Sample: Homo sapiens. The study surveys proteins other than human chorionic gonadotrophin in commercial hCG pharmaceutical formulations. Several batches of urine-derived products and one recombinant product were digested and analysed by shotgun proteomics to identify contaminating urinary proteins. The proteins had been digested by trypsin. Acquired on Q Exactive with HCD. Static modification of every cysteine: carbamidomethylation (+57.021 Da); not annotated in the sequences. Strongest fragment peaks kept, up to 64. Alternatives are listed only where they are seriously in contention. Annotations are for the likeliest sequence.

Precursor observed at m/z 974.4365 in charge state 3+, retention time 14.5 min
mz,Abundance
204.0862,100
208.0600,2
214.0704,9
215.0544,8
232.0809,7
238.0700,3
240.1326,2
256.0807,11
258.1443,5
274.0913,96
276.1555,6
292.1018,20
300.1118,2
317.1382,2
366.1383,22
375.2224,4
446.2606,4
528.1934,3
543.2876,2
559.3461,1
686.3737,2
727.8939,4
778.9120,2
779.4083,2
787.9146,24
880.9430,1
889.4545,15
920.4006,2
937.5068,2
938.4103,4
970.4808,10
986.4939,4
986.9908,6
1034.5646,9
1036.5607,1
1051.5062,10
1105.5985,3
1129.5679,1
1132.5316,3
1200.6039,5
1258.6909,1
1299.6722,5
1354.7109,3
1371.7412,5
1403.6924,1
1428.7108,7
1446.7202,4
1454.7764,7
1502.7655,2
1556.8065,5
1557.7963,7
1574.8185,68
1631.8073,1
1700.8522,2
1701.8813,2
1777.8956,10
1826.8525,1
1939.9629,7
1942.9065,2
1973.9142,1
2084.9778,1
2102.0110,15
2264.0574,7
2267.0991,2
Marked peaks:
y2 276.1555
y3 375.2224
y4 446.2606
y5 559.3461
b2 317.1382
y2-H2O 258.1443
b2-NH3 300.1118
HexNAc 204.0862
NeuAc-H2O 274.0913
NeuAc 292.1018
HexHexNAc 366.1383
Hex2HexNAc 528.1934
Y0(2+) 686.3737
Y1(2+) 787.9146
Y2(2+) 889.4545
Y3(2+) 970.4808
Y4(2+) 1051.5062
Y5(2+) 1132.5316
Y0 1371.7412
Y1 1574.8185
Y2 1777.8956
Y3 1939.9629
Y4 2102.0110
Y5 2264.0574
Best hit: CRPIN(+1548.54)ATLAVEK isolated at M+1
Chance of being right: 90%
Not ruled out: n/a
Modifications: an N-glycan of composition HexNAc3Hex4NeuAc1 on N5; Formula: C117H198N22O61S; Bonds covered: 5 of 11; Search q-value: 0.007; Stretches of unproven order: C1-R2, P3-T7, E11-K12